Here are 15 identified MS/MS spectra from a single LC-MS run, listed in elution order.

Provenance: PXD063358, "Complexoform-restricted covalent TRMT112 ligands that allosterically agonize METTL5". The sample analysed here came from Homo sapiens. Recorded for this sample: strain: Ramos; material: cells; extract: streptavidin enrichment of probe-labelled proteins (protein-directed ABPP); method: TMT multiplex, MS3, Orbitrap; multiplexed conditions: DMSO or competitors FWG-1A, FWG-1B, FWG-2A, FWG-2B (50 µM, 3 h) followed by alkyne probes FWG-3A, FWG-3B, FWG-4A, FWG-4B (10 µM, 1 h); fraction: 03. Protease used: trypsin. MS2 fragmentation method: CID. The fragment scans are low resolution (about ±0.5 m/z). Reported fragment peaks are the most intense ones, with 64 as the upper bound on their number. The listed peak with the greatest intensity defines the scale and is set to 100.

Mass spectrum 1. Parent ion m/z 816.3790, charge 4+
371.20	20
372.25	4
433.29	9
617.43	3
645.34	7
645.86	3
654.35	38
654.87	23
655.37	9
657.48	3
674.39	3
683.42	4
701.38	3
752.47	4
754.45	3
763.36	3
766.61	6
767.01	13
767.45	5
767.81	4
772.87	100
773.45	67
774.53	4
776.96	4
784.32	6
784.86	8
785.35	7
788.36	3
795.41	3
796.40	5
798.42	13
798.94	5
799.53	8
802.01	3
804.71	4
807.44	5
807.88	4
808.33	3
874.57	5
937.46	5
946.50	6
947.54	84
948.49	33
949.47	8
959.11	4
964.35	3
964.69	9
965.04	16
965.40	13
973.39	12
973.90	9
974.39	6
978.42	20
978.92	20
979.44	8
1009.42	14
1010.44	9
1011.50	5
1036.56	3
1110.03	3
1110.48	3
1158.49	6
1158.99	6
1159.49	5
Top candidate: [TMTpro]-QPSSQDPPDASHC[Carbamidomethyl]EDPQAHTVTSDPVR
Probability: 90%
Molecular formula: C128[13C]7H209N39[15N]2O51S | Theoretical neutral mass: 3261.4917 Da | Protein: A-kinase anchor protein 13 (AKAP13, Q12802) | Location: 697-723
Matched peaks:
- y3, 371.20
- y3 isotope, 372.25
- b1, 433.29
- b3, 617.43
- y12++, 654.35
- y6, 674.39
- y21+++, 772.87
- y7, 773.45
- y7 isotope, 774.53
- y8, 874.57
- b6, 947.54
- b6 isotope, 948.49
- b24+++, 965.04
- b15++, 978.42
- y20++, 1110.03
- y21++, 1158.49

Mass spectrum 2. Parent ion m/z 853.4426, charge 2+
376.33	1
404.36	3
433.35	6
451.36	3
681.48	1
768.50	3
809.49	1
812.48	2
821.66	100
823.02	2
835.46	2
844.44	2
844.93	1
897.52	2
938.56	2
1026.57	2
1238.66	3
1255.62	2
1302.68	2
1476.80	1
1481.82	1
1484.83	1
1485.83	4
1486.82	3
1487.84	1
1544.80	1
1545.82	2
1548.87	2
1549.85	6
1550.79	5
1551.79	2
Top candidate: [TMTpro]-VM[Oxidation]EEESTEK[TMTpro]
Probability: 90%
Molecular formula: C59[13C]14H122N12[15N]4O27S | Theoretical neutral mass: 1704.8737 Da | Protein: La-related protein 7 (LARP7, Q4G0J3) | Location: 11-19
Matched peaks:
- a1, 376.33
- b1, 404.36
- y1-H2O, 433.35
- y1, 451.36
- y3, 681.48
- y4, 768.50
- b4, 809.49
- precursor-H2O++, 844.44
- b5, 938.56
- b8-NH3, 1238.66
- b8, 1255.62
- y8, 1302.68

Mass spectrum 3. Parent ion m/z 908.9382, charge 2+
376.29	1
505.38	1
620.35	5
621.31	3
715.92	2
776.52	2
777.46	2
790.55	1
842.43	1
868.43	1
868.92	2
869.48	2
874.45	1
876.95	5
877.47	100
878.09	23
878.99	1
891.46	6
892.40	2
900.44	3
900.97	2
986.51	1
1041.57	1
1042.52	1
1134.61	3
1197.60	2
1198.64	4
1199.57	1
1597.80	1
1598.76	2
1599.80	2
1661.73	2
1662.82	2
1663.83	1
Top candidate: [TMTpro]-AEDYEENLQVM[Oxidation]R
Probability: 90%
Molecular formula: C70[13C]7H122N18[15N]2O28S | Theoretical neutral mass: 1815.8634 Da | Protein: Kinesin-like protein KIF23 (KIF23, Q02241) | Location: 417-428
Matched peaks:
- b3, 620.35
- b3 isotope, 621.31

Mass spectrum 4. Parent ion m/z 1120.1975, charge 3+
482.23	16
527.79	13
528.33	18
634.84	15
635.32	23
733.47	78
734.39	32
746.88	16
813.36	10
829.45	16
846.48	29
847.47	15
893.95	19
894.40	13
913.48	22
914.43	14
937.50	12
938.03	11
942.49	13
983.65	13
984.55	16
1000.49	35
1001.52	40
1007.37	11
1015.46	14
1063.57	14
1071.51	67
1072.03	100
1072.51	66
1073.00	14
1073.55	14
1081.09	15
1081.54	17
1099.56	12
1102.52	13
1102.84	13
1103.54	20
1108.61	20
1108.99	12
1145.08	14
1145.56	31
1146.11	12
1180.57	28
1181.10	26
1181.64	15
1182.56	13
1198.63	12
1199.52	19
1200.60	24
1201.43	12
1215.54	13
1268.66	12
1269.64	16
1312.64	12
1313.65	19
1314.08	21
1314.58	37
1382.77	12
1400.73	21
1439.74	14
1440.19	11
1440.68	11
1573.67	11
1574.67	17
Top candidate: [TMTpro]-EALDIHAVDGTTEESSSLQASTTNDSGYR
Probability: 90%
Molecular formula: C132[13C]7H221N37[15N]2O57 | Theoretical neutral mass: 3357.5769 Da | Protein: MAX gene-associated protein (MGA, Q8IWI9) | Location: 672-700
Matched peaks:
- y4, 482.23
- b7++, 527.79
- b9++, 634.84
- b4, 733.47
- b4 isotope, 734.39
- b5, 846.48
- b5 isotope, 847.47
- y8, 913.48
- y8 isotope, 914.43
- b6, 983.65
- y9, 1000.49
- y10, 1071.51
- y21++, 1103.54
- y11, 1199.52
- b9, 1268.66
- y12, 1312.64
- y25++, 1313.65
- y15, 1573.67

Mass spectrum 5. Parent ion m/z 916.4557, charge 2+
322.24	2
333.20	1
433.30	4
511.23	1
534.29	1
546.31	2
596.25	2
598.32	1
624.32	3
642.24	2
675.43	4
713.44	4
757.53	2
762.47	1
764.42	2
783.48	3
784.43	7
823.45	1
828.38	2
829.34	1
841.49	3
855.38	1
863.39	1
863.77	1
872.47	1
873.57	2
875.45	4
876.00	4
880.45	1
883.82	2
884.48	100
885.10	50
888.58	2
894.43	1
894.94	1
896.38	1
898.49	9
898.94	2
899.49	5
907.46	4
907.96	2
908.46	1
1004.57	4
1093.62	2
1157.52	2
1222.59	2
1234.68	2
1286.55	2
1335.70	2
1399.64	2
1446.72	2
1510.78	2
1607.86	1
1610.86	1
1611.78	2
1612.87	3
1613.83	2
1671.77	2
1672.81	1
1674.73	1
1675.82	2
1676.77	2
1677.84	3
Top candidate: [TMTpro]-QIESLETEM[Oxidation]EFR
Probability: 90%
Molecular formula: C72[13C]7H127N17[15N]2O28S | Theoretical neutral mass: 1830.8994 Da | Protein: Chromosome-associated kinesin KIF4A (KIF4A, O95239) | Location: 819-830
Matched peaks:
- y2, 322.24
- b1, 433.30
- b2, 546.31
- y4, 598.32
- b3, 675.43
- y6, 828.38
- y6 isotope, 829.34
- b5, 875.45
- precursor-H2O++, 907.46
- b6, 1004.57
- y9, 1157.52
- b8, 1234.68
- y10, 1286.55
- b10, 1510.78

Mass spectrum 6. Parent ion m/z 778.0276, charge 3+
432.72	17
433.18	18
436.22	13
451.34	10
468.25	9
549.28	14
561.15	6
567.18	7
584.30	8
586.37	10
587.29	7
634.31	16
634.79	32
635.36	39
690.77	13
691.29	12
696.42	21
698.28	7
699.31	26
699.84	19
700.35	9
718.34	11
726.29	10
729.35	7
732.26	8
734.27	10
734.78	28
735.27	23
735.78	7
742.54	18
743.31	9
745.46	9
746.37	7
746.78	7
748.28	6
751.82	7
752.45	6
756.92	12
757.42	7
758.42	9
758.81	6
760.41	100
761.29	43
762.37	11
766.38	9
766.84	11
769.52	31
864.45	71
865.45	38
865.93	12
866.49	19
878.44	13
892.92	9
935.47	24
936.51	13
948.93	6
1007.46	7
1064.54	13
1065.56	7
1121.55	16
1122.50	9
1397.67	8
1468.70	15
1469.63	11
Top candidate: [TMTpro]-EAEDEENFEAPAFLNM[Oxidation]R
Probability: 99%
Molecular formula: C94[13C]7H151N23[15N]2O36S | Theoretical neutral mass: 2331.0650 Da | Protein: Cell division cycle-associated protein 2 (CDCA2, Q69YH5) | Location: 372-388
Matched peaks:
- y7++, 432.72
- y3, 436.22
- y8++, 468.25
- y4, 549.28
- b3, 634.31
- b8++, 634.79
- y5, 696.42
- b9++, 699.31
- b10++, 734.78
- y7, 864.45
- y7 isotope, 865.45
- b5, 878.44
- y8, 935.47
- y8 isotope, 936.51
- b14++, 948.93
- b6, 1007.46
- y9, 1064.54
- y9 isotope, 1065.56
- b7, 1121.55
- b7 isotope, 1122.50
- b9, 1397.67
- b10, 1468.70
- b10 isotope, 1469.63

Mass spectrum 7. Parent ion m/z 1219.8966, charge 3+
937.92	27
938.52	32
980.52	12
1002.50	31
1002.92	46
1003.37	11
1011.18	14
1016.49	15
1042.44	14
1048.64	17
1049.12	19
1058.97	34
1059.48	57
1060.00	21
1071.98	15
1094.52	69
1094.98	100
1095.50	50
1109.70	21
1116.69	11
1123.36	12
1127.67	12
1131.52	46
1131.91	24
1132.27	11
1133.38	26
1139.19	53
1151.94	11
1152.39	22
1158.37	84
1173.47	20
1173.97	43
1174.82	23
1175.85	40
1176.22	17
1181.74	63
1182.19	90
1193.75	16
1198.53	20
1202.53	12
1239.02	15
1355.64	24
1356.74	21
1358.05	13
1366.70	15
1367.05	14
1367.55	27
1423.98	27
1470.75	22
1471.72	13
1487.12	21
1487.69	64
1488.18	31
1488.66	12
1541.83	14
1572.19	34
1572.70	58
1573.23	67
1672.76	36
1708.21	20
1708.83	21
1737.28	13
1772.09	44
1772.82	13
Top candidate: [TMTpro]-DSGC[Carbamidomethyl]FEGSESGRDDAELAGTEEQLQGLSLAGAP
Probability: 90%
Molecular formula: C144[13C]7H238N40[15N]2O61S | Theoretical neutral mass: 3656.6709 Da | Protein: SAM and SH3 domain-containing protein 3 (SASH3, O75995) | Location: 348-380
Matched peaks:
- b15++, 937.92
- b16++, 1002.50
- b17++, 1058.97
- b18++, 1094.52
- b19++, 1123.36
- b20++, 1173.97
- b23++, 1366.70
- y15, 1470.75
- y15 isotope, 1471.72
- b25++, 1487.12
- y16, 1541.83
- b27++, 1572.70
- b29++, 1672.76
- b30++, 1708.21
- b32++, 1772.09

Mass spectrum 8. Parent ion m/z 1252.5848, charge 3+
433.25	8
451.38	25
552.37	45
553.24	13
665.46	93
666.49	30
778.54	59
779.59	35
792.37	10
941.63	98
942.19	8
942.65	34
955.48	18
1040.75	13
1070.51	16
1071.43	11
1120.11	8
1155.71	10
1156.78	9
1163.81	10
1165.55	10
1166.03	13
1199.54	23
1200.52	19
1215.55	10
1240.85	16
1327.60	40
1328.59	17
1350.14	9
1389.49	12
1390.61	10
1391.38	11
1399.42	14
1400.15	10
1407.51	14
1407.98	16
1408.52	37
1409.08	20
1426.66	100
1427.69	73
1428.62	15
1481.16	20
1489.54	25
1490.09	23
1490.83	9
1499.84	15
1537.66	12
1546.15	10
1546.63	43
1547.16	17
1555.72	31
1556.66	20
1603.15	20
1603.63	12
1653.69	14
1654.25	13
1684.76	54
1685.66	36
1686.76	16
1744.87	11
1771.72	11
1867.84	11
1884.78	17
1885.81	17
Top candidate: [TMTpro]-QDEDYDEQVEESLQDEDDNDVYILTK[TMTpro]
Probability: 99%
Molecular formula: C147[13C]14H245N33[15N]4O65 | Theoretical neutral mass: 3754.7354 Da | Protein: Importin-5 (IPO5, O00410) | Location: 816-841
Matched peaks:
- b1, 433.25
- y1, 451.38
- y2, 552.37
- y2 isotope, 553.24
- y3, 665.46
- y3 isotope, 666.49
- y4, 778.54
- y4 isotope, 779.59
- b4, 792.37
- y5, 941.63
- b5, 955.48
- y6, 1040.75
- b6, 1070.51
- b6 isotope, 1071.43
- b16-H2O++, 1120.11
- y7, 1155.71
- y17++, 1166.03
- b7, 1199.54
- b7 isotope, 1200.52
- y18++, 1215.55
- b8, 1327.60
- b8 isotope, 1328.59
- b21++, 1408.52
- b9, 1426.66
- b9 isotope, 1427.69
- b22++, 1489.54
- y10, 1499.84
- b23++, 1546.63
- b10, 1555.72
- b10 isotope, 1556.66
- b24++, 1603.15
- b11, 1684.76
- b11 isotope, 1685.66
- b12, 1771.72
- b13-NH3, 1867.84
- b13, 1884.78
- b13 isotope, 1885.81

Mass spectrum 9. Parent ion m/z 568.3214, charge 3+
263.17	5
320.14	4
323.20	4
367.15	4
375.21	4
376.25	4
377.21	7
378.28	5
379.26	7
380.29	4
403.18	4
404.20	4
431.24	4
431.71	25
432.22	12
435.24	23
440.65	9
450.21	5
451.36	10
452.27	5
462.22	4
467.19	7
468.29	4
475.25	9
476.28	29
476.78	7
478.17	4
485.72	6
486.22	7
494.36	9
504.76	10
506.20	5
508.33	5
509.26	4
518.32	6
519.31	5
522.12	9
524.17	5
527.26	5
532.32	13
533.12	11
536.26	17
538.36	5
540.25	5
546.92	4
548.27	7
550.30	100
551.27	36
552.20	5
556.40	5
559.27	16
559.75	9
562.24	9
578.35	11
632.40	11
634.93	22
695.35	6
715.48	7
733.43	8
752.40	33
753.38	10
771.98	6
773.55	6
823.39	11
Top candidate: [TMTpro]-TLITFAGM[Oxidation]IPYR
Probability: 99%
Molecular formula: C73[13C]7H128N16[15N]2O20S | Theoretical neutral mass: 1701.9449 Da | Protein: Nuclear pore complex protein Nup93 (NUP93, Q8N1F7) | Location: 791-802
Matched peaks:
- y2-H2O, 320.14
- y3, 435.24
- b6++, 476.28
- y8++, 485.72
- b7++, 504.76
- y9++, 536.26
- y4, 548.27
- b8++, 578.35
- b3, 632.40
- b9++, 634.93
- y5, 695.35
- b4-H2O, 715.48
- b4, 733.43
- y6, 752.40
- y6 isotope, 753.38
- y7, 823.39

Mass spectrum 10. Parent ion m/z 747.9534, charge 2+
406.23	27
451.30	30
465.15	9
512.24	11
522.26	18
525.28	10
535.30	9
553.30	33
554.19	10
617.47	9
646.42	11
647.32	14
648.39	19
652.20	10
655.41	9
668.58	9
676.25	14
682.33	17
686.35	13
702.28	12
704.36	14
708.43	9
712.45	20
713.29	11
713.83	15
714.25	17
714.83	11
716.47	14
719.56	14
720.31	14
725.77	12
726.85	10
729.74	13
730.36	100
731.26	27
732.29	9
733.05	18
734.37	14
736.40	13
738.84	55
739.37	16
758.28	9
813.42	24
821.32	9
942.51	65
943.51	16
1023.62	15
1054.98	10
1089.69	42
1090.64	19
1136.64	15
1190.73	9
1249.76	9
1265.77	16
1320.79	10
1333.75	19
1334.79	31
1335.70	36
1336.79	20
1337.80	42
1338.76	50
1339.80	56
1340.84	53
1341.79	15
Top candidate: [TMTpro]-TFPYPLLLAR
Probability: 99%
Molecular formula: C67[13C]7H116N14[15N]2O16 | Theoretical neutral mass: 1493.8931 Da | Protein: Isoform 2 of Myocyte-specific enhancer factor 2B (MEF2B, Q02080-2) | Location: 336-345
Matched peaks:
- b1, 406.23
- a2, 525.28
- b2-H2O, 535.30
- b2, 553.30
- b2 isotope, 554.19
- y6, 682.33
- precursor-H2O++, 738.84
- b4, 813.42
- y8, 942.51
- y8 isotope, 943.51
- b6, 1023.62
- y9, 1089.69
- y9 isotope, 1090.64
- b7, 1136.64
- b8, 1249.76
- b9, 1320.79

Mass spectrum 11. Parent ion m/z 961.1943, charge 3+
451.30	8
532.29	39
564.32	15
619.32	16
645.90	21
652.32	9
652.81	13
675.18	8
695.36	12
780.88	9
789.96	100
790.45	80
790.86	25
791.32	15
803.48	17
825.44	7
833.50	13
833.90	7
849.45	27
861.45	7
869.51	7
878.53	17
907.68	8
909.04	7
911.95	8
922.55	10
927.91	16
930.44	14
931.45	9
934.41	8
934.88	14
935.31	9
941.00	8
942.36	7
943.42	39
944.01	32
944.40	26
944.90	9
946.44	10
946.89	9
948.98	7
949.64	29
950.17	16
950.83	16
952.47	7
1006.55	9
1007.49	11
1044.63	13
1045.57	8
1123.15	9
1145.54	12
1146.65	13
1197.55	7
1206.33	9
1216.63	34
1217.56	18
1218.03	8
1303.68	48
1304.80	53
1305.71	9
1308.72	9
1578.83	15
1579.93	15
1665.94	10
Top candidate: [TMTpro]-AVSLQQLTYGNVSPIQTSASPLFR
Probability: 99%
Molecular formula: C123[13C]7H210N32[15N]2O39 | Theoretical neutral mass: 2880.5670 Da | Protein: Poly(A) RNA polymerase GLD2 (TENT2, Q6PIY7) | Location: 50-73
Matched peaks:
- y4, 532.29
- y5, 619.32
- y12++, 652.81
- b12-H2O++, 780.88
- b12++, 789.96
- b5, 803.48
- b13++, 833.50
- y8-NH3, 861.45
- y8, 878.53
- y9, 1006.55
- b7, 1044.63
- b7 isotope, 1045.57
- b19-H2O++, 1123.15
- b8, 1145.54
- y11, 1216.63
- y11 isotope, 1217.56
- y12, 1303.68
- b9, 1308.72
- b12, 1578.83
- b12 isotope, 1579.93
- b13, 1665.94

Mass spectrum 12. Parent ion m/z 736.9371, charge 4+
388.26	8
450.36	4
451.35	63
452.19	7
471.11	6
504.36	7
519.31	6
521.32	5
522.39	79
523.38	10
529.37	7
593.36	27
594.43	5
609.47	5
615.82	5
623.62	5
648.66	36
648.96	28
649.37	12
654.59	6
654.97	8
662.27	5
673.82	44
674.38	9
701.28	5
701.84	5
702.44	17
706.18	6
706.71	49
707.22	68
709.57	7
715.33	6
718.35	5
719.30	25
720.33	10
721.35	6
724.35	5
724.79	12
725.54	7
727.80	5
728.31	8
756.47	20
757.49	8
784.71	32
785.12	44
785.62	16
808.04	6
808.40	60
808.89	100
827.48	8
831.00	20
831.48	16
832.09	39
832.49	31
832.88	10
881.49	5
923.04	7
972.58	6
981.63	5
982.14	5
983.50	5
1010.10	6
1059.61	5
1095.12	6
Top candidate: [TMTpro]-K[TMTpro]GFSYLVTGVTTVGVAYAAK[TMTpro]
Probability: 99%
Molecular formula: C119[13C]21H225N25[15N]6O36 | Theoretical neutral mass: 2943.7255 Da
Matched peaks:
- y1, 451.35
- y1 isotope, 452.19
- y2-H2O, 504.36
- y2, 522.39
- y2 isotope, 523.38
- y3, 593.36
- y3 isotope, 594.43
- b7++, 702.44
- a1, 709.57
- y4, 756.47
- y4 isotope, 757.49
- y5, 827.48
- b10++, 831.00
- b13++, 981.63
- y7, 983.50
- b14++, 1010.10
- b15++, 1059.61
- b16++, 1095.12

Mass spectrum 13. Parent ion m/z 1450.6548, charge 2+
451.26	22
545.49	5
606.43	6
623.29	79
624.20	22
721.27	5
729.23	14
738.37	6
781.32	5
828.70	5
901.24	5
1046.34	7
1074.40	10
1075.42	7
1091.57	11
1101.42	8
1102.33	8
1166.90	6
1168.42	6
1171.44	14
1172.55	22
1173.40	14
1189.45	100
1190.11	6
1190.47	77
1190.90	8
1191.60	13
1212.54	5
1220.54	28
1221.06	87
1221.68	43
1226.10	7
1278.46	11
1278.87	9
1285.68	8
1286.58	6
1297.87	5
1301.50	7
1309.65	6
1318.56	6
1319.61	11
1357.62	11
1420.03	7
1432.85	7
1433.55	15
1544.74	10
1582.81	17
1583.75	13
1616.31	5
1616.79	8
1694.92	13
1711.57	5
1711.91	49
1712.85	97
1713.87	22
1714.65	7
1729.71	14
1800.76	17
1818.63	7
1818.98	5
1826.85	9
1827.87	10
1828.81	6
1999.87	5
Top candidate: [Acetyl]-SSEDREAQEDELLALASIYDGDEFR
Probability: 99%
Molecular formula: C122H186N32O50 | Theoretical neutral mass: 2899.2996 Da | Protein: E3 ubiquitin-protein ligase RNF14 (RNF14, Q9UBS8) | Location: 2-26
Matched peaks:
- y3, 451.26
- y5, 623.29
- y5 isotope, 624.20
- y6-NH3, 721.27
- b6-NH3, 729.23
- y6, 738.37
- a9, 1046.34
- b9, 1074.40
- b9 isotope, 1075.42
- y9, 1101.42
- b10-H2O, 1171.44
- y10, 1172.55
- y10 isotope, 1173.40
- b10, 1189.45
- y21++, 1221.06
- y22++, 1278.46
- y11, 1285.68
- y11 isotope, 1286.58
- b11-NH3, 1301.50
- b11, 1318.56
- b13, 1544.74
- y14, 1582.81
- y14 isotope, 1583.75
- y15-NH3, 1694.92
- y15, 1711.91
- y16, 1826.85
- y16 isotope, 1827.87
- b18, 1999.87

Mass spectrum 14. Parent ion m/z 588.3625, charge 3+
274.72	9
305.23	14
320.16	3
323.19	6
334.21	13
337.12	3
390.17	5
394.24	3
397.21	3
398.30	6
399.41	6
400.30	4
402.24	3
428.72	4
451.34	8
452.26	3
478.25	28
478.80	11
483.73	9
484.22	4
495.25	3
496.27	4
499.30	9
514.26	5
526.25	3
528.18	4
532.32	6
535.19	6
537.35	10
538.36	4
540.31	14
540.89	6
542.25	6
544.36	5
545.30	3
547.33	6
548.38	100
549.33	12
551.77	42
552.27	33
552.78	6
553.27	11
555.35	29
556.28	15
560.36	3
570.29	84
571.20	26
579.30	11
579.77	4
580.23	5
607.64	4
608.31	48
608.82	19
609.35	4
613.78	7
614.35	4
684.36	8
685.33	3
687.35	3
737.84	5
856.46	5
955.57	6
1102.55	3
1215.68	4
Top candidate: [TMTpro]-IYFQVFLPK[TMTpro]
Probability: 99%
Molecular formula: C76[13C]14H137N13[15N]4O18 | Theoretical neutral mass: 1762.0679 Da | Protein: AN1-type zinc finger protein 1 (ZFAND1, Q8TCF1) | Location: 164-172
Matched peaks:
- y2++, 274.72
- b4++, 428.72
- y1, 451.34
- y1 isotope, 452.26
- b5++, 478.25
- y2, 548.38
- y2 isotope, 549.33
- b6++, 551.77
- b7++, 608.31
- b4, 856.46
- b5, 955.57
- b6, 1102.55
- b7, 1215.68

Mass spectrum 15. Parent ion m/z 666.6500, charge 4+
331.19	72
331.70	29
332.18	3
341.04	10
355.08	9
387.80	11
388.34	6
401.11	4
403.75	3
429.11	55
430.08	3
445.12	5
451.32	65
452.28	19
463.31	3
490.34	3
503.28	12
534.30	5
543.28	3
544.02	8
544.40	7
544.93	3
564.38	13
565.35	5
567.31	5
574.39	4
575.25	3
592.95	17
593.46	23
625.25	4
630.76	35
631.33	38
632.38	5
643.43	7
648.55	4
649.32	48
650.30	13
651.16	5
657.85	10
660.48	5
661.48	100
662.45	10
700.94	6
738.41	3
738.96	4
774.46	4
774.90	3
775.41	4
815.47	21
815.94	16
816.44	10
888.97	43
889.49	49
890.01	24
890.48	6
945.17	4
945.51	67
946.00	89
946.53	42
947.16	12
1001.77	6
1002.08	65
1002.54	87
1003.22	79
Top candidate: [TMTpro]-LM[Oxidation]QITSLHSLNAFLLPIK[TMTpro]
Probability: 90%
Molecular formula: C111[13C]14H209N25[15N]4O31S | Theoretical neutral mass: 2662.5741 Da | Protein: GMP synthase [glutamine-hydrolyzing] (GMPS, P49915) | Location: 498-515
Matched peaks:
- y3++, 331.19
- y4++, 387.80
- y1, 451.32
- y1 isotope, 452.28
- y2, 564.38
- y3-H2O, 643.43
- y3, 661.48
- y4, 774.46
- b12++, 815.47
- b13++, 888.97
- b14++, 946.00
- b15++, 1002.54